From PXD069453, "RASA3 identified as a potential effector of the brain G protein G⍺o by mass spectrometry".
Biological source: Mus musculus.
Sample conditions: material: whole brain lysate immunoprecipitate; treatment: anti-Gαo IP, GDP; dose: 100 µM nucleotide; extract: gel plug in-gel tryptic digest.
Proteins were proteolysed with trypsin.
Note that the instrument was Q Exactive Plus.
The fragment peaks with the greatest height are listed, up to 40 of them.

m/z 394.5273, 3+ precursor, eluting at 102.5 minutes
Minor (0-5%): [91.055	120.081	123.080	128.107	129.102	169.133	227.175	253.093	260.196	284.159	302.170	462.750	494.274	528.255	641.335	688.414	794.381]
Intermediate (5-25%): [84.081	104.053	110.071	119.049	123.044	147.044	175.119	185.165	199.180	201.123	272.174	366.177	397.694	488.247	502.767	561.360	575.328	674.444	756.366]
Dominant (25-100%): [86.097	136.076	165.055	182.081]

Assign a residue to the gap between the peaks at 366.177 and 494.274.
A difference of 128.097 is observed; it matches lysine (K), residue mass 128.095.

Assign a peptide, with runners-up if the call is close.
{"LDHKFDLMY": "98%"}

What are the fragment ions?
86.097 immonium L/I, 136.076 immonium Y, 182.081 y1, 104.053 immonium M, 201.123 a2, 756.366 b6, 84.081 immonium K-NH3, 366.177 b3, 110.071 immonium H, 641.335 b5, 120.081 immonium F, 253.093 DH internal, 494.274 b4, 528.255 DHKF internal

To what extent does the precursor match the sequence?
The computed m/z is 394.5268; the error is therefore +1.2 ppm.